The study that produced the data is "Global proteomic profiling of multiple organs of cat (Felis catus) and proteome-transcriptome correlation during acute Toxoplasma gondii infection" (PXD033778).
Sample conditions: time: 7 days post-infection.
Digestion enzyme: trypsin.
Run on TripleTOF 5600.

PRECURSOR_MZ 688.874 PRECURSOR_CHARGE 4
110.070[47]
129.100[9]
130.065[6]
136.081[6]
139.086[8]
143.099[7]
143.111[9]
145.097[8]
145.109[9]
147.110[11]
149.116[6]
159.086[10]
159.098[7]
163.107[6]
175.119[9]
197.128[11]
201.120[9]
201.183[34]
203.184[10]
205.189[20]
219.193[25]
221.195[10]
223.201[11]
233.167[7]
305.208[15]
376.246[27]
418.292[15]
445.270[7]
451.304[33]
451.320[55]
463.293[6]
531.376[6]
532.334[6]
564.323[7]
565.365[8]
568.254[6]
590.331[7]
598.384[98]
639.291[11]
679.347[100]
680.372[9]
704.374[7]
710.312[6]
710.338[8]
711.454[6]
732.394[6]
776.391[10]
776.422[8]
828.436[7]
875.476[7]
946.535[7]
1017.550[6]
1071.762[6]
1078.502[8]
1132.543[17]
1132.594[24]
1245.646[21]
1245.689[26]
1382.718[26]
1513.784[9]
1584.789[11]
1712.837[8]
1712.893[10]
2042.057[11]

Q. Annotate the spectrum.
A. [(110.070, "imm H"), (197.128, "internal PV"), (376.246, "b1"), (445.270, "b2-H2O"), (451.320, "y1"), (564.323, "b3"), (598.384, "y2"), (679.347, "b4"), (776.422, "b5"), (828.436, "b14^2+"), (875.476, "b6"), (1017.550, "b8"), (1132.594, "b9"), (1245.646, "b10"), (1382.718, "b11"), (1513.784, "b12"), (1584.789, "b13"), (1712.837, "b15"), (2042.057, "b18")]

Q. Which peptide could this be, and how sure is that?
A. (+304.21)-ASTDPVAADLHMAAGLTDIFK(+304.21)
Assignment confidence: 99%